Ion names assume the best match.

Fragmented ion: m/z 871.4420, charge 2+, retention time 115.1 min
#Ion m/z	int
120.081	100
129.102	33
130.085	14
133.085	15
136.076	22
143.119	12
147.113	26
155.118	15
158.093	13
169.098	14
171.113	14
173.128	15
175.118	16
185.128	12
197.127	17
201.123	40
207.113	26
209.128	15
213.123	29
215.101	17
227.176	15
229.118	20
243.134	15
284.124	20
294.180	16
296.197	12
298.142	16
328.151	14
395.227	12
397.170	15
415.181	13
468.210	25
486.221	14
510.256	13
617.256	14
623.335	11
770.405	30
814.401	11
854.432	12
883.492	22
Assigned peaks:
147.113: y1 +K
294.180: y2 +F
395.227: y3 +T
510.256: y4 +D
623.335: y5 +L
770.405: y6 +F
883.492: y7 +L
213.123: b2 +[Acetyl]-AV
328.151: b3 +D
415.181: b4 +S
486.221: b5 +A
617.256: b6 +M
129.102: y1-18
130.085: y1-17
397.170: b4-18
468.210: b5-18
185.128: a2
201.123: LD-28 internal
215.101: VD internal
227.176: LL internal
229.118: LD internal
243.134: EL internal
120.081: immonium F
Possible sequences:
  [Acetyl]-AVDSAMELLFLDTFK [0.99]
PTMs: acetylation on the N-terminus | Cleavages seen: 12 of 14 | From protein: Protein virilizer homolog (VIRMA, Q69YN4) | Taxon: Homo sapiens | Observed mass: 1740.869 Da | Stretches of unproven order: A1-V2, E7-L8

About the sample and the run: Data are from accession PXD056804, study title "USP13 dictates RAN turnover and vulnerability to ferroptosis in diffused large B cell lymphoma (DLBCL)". The sample under study is from Homo sapiens. Sample conditions: strain: HEK293T; material: cells; genotype: empty vector; medium: DMEM with 10% fetal bovine serum; time: 48 h after transfection. The sample was digested using trypsin. Mass spectrometer: Q Exactive. Fragmentation method: HCD.